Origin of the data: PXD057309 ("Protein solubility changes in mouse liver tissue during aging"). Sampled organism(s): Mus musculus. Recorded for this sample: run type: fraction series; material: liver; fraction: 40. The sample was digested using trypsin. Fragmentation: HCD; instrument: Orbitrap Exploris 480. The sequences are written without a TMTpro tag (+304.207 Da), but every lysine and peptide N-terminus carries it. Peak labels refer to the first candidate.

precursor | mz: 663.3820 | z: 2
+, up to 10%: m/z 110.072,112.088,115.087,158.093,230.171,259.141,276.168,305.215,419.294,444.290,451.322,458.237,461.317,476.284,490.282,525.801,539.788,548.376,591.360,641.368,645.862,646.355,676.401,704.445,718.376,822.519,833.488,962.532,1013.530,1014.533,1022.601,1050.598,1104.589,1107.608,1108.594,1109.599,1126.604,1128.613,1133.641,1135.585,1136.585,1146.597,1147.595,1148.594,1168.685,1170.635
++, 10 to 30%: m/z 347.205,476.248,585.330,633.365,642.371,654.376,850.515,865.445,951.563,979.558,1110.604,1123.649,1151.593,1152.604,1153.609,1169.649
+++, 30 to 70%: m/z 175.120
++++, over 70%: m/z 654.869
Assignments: 112.088 (imm R-NH3), 158.093 (y(1)-NH3), 175.120 (y(1)), 259.141 (y(2)-NH3), 276.168 (y(2)), 305.215 (tag ion), 347.205 (y(3)), 458.237 (y(4)-H2O), 461.317 (b(1)), 476.248 (y(4)), 490.282 (b(5)++), 525.801 (b(6)++), 591.360 (b(2)-NH3), 654.376 (parent-H2O++), 654.869 (parent-NH3++), 704.445 (b(3)-NH3), 718.376 (y(6)), 822.519 (a(4)), 833.488 (b(4)-NH3), 850.515 (b(4)), 865.445 (y(7)), 951.563 (a(5)), 962.532 (b(5)-NH3), 979.558 (b(5)), 1022.601 (a(6)), 1050.598 (b(6)), 1133.641 (b(7)-H2O)
Ranked matches:
1. RFLEEATR [almost certain, 99%]
Calculated mass: 1324.7424 Da
Precursor mass error: +5.3 ppm
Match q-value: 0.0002
Protein's organism: Mus musculus
Order not fixed by the main ion series: L3-E4